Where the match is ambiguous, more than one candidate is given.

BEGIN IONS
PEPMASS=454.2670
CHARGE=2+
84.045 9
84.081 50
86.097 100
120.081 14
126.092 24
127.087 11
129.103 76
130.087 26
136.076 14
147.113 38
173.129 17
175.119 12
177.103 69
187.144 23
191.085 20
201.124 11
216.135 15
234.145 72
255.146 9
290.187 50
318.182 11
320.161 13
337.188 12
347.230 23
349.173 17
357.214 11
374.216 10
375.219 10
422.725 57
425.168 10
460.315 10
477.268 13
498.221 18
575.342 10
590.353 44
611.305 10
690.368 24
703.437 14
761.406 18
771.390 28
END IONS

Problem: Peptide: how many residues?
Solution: A total of 7 residues.

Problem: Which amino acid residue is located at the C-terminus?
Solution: That is lysine (K).

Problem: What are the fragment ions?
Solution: y1 147.113 | y2 234.145 | y3 349.173 | y4 477.268 | y5 590.353 | b2 318.182 | y1-H2O 129.103 | y1-NH3 130.087 | y2-H2O 216.135 | a2 290.187 | internal IKD 357.214 | immonium K-NH3 84.081 | immonium L/I 86.097 | immonium F 120.081

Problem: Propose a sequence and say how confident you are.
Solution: [Acetyl]-FKIKDSK (confidence 0.99)